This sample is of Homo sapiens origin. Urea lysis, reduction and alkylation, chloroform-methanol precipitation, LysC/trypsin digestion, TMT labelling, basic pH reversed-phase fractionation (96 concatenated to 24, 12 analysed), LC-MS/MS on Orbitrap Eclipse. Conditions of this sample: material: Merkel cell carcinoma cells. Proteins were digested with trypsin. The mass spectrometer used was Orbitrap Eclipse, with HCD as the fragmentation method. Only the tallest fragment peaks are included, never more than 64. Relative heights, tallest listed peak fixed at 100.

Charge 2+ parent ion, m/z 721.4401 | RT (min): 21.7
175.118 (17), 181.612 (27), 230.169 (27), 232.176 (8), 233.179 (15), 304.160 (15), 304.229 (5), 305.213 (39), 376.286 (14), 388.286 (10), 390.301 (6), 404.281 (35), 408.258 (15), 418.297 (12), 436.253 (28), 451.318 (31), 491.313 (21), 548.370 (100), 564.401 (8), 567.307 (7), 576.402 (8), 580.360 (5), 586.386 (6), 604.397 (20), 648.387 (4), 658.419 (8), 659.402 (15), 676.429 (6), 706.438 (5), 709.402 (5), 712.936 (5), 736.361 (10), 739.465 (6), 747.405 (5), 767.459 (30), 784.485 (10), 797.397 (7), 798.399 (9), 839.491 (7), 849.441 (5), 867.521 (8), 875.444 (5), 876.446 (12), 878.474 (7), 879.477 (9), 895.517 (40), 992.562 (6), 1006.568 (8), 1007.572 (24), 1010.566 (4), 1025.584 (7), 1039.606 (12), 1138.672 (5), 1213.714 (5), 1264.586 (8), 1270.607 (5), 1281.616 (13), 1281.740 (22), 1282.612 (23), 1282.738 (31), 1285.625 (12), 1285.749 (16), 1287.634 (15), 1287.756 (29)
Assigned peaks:
  451.318 y1
  564.401 y2
  418.297 b1
  648.387 b3
  878.474 b5
  1006.568 y6-H2O
  390.301 a1
  305.213 whole tag
First choice: (tmtpro)-LTETELK(tmtpro) (strong, 90%)
Modifications: a TMTpro tag on the N-terminus and a TMTpro tag on K7; Elemental formula: C52[13C]14H114N10[15N]4O20; Calculated mass: 1440.8685 Da; Explained intensity: 12%; Bonds covered: 4 of 6; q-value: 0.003; Observed mass: 1440.866 Da